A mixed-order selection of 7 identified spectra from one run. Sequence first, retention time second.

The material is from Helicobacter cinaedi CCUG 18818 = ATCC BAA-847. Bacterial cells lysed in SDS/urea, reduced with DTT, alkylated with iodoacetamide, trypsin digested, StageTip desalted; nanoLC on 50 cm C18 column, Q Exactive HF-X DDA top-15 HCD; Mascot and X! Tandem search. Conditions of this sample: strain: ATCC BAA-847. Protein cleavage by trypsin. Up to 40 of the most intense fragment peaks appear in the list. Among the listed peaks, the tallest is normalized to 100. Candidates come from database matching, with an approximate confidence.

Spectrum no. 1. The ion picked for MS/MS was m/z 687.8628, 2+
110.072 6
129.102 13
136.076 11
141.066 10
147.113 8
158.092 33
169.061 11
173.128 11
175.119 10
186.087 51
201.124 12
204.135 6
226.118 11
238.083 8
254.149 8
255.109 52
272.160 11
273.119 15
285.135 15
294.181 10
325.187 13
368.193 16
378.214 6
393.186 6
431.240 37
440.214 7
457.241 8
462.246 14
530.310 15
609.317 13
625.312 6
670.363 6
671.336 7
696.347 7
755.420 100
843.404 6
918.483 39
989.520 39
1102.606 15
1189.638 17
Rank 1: NASLAYPQVHFK (99%)
Matched peaks:
m/z 755.420: y(6)
m/z 255.109: b(3)-H2O
m/z 186.087: b(2)
m/z 918.483: y(7)
m/z 989.520: y(8)
m/z 431.240: y(3)
m/z 158.092: a(2)
m/z 1189.638: y(10)
m/z 368.193: b(4)-H2O
m/z 1102.606: y(9)
m/z 285.135: internal HF
m/z 530.310: y(4)
m/z 273.119: b(3)
m/z 462.246: internal PQVH
m/z 325.187: internal PQV
m/z 609.317: internal PQVHF
m/z 129.102: y(1)-H2O
m/z 201.124: internal SL
m/z 136.076: immonium Y
m/z 272.160: internal ASL
m/z 226.118: internal PQ
m/z 169.061: b(2)-NH3
m/z 173.128: internal SL-CO
m/z 294.181: y(2)
m/z 254.149: internal ASL-H2O
m/z 147.113: y(1)
m/z 457.241: b(5)
m/z 440.214: b(5)-NH3
m/z 378.214: y(6)²⁺
m/z 110.072: immonium H
Recorded at 69.2 min

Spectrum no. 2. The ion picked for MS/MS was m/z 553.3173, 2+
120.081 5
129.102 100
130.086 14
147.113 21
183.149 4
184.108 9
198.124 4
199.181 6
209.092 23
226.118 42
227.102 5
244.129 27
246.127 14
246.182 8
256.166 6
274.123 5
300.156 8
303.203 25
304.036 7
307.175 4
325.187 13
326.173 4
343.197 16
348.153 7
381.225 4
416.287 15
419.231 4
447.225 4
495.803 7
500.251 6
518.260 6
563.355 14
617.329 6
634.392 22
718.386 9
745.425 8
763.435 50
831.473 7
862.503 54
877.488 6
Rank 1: DKVEAFLGVK (99%)
Matched peaks:
m/z 129.102: y(1)-H2O
m/z 862.503: y(8)
m/z 763.435: y(7)
m/z 226.118: b(2)-H2O
m/z 244.129: b(2)
m/z 303.203: y(3)
m/z 634.392: y(6)
m/z 147.113: y(1)
m/z 343.197: b(3)
m/z 416.287: y(4)
m/z 130.086: y(1)-NH3
m/z 563.355: y(5)
m/z 325.187: b(3)-H2O
m/z 300.156: internal VEA
m/z 745.425: y(7)-H2O
m/z 246.182: y(2)
m/z 348.153: internal EAF
m/z 495.803: y(9)²⁺
m/z 227.102: b(2)-NH3
m/z 120.081: immonium F
m/z 326.173: b(3)-NH3
m/z 447.225: internal VEAF
Recorded at 70.5 min

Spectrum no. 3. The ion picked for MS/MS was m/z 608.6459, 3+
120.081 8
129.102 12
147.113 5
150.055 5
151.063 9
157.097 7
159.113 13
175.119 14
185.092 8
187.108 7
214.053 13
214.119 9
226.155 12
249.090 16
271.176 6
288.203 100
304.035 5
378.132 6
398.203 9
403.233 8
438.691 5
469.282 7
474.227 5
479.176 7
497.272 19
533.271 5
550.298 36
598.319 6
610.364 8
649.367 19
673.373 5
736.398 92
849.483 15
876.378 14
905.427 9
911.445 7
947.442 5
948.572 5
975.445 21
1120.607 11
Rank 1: TM[Oxidation]ETPKGDVISVFDLR (99%)
Matched peaks:
m/z 288.203: y(2)
m/z 736.398: y(6)
m/z 550.298: y(4)
m/z 975.445: b(9)
m/z 649.367: y(5)
m/z 497.272: internal PKGDV
m/z 249.090: b(2)
m/z 849.483: y(7)
m/z 175.119: y(1)
m/z 876.378: b(8)
m/z 159.113: internal SV-CO
m/z 226.155: internal PK
m/z 1120.607: y(10)
m/z 398.203: internal PKGD
m/z 403.233: y(3)
m/z 120.081: immonium F
m/z 185.092: b(2)-CH4SO
m/z 479.176: b(4)
m/z 187.108: internal SV
m/z 911.445: b(9)-CH4SO
m/z 271.176: y(2)-NH3
m/z 378.132: b(3)
m/z 673.373: y(12)²⁺
m/z 438.691: b(8)²⁺
m/z 533.271: y(4)-NH3
Recorded at 96.7 min

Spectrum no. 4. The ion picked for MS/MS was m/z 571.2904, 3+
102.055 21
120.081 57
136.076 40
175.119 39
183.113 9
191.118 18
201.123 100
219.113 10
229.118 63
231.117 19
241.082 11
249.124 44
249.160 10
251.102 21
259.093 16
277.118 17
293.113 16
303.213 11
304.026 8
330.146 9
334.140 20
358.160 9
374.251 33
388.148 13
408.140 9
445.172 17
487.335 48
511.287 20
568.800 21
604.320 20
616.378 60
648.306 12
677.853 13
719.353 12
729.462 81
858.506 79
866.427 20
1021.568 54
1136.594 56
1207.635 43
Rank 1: VEEFADYELEIAKR (99%)
Matched peaks:
m/z 201.123: a(2)
m/z 729.462: y(6)
m/z 858.506: y(7)
m/z 229.118: b(2)
m/z 616.378: y(5)
m/z 120.081: immonium F
m/z 1136.594: y(9)
m/z 1021.568: y(8)
m/z 487.335: y(4)
m/z 249.124: internal EF-CO
m/z 1207.635: y(10)
m/z 136.076: immonium Y
m/z 175.119: y(1)
m/z 374.251: y(3)
m/z 568.800: y(9)²⁺
m/z 102.055: immonium E
m/z 511.287: y(8)²⁺
m/z 334.140: internal FAD
m/z 604.320: y(10)²⁺
m/z 191.118: internal FA-CO
m/z 277.118: internal EF
m/z 259.093: internal EE
m/z 293.113: internal YE
m/z 677.853: y(11)²⁺
m/z 241.082: internal EE-H2O
m/z 303.213: y(2)
m/z 219.113: internal FA
m/z 358.160: b(3)
m/z 408.140: internal DYE
Recorded at 88.1 min

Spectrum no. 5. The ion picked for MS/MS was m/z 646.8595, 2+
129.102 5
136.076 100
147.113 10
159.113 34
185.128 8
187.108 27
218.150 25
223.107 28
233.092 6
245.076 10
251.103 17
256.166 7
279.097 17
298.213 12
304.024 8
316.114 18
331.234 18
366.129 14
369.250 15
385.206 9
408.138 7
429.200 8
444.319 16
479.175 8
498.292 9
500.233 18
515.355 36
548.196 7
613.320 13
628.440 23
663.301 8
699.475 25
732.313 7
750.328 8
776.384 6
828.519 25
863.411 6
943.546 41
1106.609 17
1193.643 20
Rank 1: VSYDEAIALIAK (99%)
Matched peaks:
m/z 136.076: immonium Y
m/z 943.546: y(9)
m/z 515.355: y(5)
m/z 159.113: a(2)
m/z 223.107: internal SY-CO
m/z 187.108: b(2)
m/z 828.519: y(8)
m/z 218.150: y(2)
m/z 699.475: y(7)
m/z 628.440: y(6)
m/z 1193.643: y(11)
m/z 331.234: y(3)
m/z 316.114: internal DEA
m/z 1106.609: y(10)
m/z 279.097: internal YD
m/z 251.103: internal SY
m/z 444.319: y(4)
m/z 369.250: internal AIAL
m/z 366.129: internal SYD
m/z 298.213: internal IAL
m/z 147.113: y(1)
m/z 245.076: internal DE
m/z 385.206: internal EAIA
m/z 185.128: internal AI
m/z 429.200: internal DEAI
m/z 479.175: internal YDEA
m/z 408.138: internal YDE
m/z 256.166: internal AIA
m/z 233.092: internal SY-H2O
m/z 129.102: y(1)-H2O
Recorded at 110.0 min

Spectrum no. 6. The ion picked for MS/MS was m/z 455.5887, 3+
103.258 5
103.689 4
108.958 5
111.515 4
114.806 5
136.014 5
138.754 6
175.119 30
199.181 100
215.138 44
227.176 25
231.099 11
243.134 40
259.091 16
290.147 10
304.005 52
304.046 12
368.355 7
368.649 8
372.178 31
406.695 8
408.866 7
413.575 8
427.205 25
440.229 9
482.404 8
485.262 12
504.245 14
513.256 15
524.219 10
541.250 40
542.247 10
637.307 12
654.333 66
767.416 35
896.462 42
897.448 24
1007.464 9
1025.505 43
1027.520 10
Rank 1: LLIEEILNHDR (99%)
Matched peaks:
m/z 199.181: a(2)
m/z 654.333: y(5)
m/z 215.138: internal IE-CO
m/z 1025.505: y(8)
m/z 896.462: y(7)
m/z 541.250: y(4)
m/z 243.134: internal IE
m/z 767.416: y(6)
m/z 372.178: internal IEE
m/z 175.119: y(1)
m/z 227.176: b(2)
m/z 427.205: y(3)
m/z 259.091: internal EE
m/z 513.256: y(8)²⁺
m/z 504.245: y(8)-H2O²⁺
m/z 637.307: y(5)-NH3
m/z 485.262: internal LIEE
m/z 231.099: internal EE-CO
m/z 524.219: y(4)-NH3
m/z 290.147: y(2)
Recorded at 105.2 min

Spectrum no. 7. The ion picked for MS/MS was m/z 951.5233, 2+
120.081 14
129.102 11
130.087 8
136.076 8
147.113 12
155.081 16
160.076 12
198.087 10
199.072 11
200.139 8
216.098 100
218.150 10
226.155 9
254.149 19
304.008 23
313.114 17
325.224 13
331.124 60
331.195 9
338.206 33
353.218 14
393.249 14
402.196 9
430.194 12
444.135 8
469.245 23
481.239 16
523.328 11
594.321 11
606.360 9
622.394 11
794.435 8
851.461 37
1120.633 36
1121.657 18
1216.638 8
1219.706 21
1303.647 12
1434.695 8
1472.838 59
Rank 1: NTDVPGVVGLVGSILGNYK (99%)
Matched peaks:
m/z 216.098: b(2)
m/z 331.124: b(3)
m/z 1472.838: y(15)
m/z 851.461: y(8)
m/z 1120.633: y(11)
m/z 1219.706: y(12)
m/z 254.149: internal VPG
m/z 313.114: b(3)-H2O
m/z 155.081: internal PG
m/z 481.239: y(4)
m/z 353.218: internal VPGV
m/z 147.113: y(1)
m/z 430.194: b(4)
m/z 594.321: y(5)
m/z 199.072: b(2)-NH3
m/z 129.102: y(1)-H2O
m/z 198.087: b(2)-H2O
m/z 402.196: a(4)
m/z 794.435: y(7)
m/z 136.076: immonium Y
m/z 130.087: y(1)-NH3
Recorded at 125.4 min